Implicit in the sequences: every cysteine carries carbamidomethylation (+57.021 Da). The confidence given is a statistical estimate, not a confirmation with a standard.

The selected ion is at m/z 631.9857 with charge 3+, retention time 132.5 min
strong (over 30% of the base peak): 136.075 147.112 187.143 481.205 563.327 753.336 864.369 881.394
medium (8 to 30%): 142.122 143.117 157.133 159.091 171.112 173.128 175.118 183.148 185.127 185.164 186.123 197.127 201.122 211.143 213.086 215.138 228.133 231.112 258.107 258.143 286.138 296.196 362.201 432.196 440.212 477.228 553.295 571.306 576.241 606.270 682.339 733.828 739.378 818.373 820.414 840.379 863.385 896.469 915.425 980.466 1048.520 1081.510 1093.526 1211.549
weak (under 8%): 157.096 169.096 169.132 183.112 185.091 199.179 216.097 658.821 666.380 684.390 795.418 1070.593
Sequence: LTVADALETVQFEDSQK
Probability: 99%
Mods: none
Chemical formula: C82H132N20O31
Monoisotopic mass: 1892.9367 Da
Mass error: -0.8 ppm
Bond coverage: 11 of 16
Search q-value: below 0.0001
Protein match: cAMP-dependent protein kinase type I-alpha regulatory subunit (PRKAR1A, A0A671UCD8)
Protein positions: 264-280
Organism: Sparus aurata
Measured neutral mass: 1892.935 Da
Order not fixed by the main ion series: L1-T2, V3-A6, S15-Q16
Annotation: {"143.117": "internal VA-28", "147.112": "y1", "157.133": "internal AL-28", "171.112": "internal VA", "173.128": "internal TV-28", "183.112": "internal TV-18", "185.127": "internal AL", "187.143": "a2", "197.127": "b2-18", "201.122": "internal TV", "215.138": "b2", "216.097": "internal SQ", "228.133": "internal VQ", "258.107": "internal ADA", "258.143": "y2-17", "286.138": "internal VAD", "296.196": "b3-18", "362.201": "y3", "432.196": "y7-18^2+", "477.228": "y4", "553.295": "b6-18", "571.306": "b6", "606.270": "y5", "666.380": "b7-18", "684.390": "b7", "753.336": "y6", "795.418": "b8-18", "863.385": "y7-18", "864.369": "y7-17", "881.394": "y7", "896.469": "b9-18", "980.466": "y8", "1081.510": "y9"}

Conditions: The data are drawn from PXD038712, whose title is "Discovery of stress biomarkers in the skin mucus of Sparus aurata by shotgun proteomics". The sample under study is from Sparus aurata. Conditions of this sample: material: skin mucus; treatment: hypoxia. The proteins had been digested by trypsin. The data come from Q Exactive.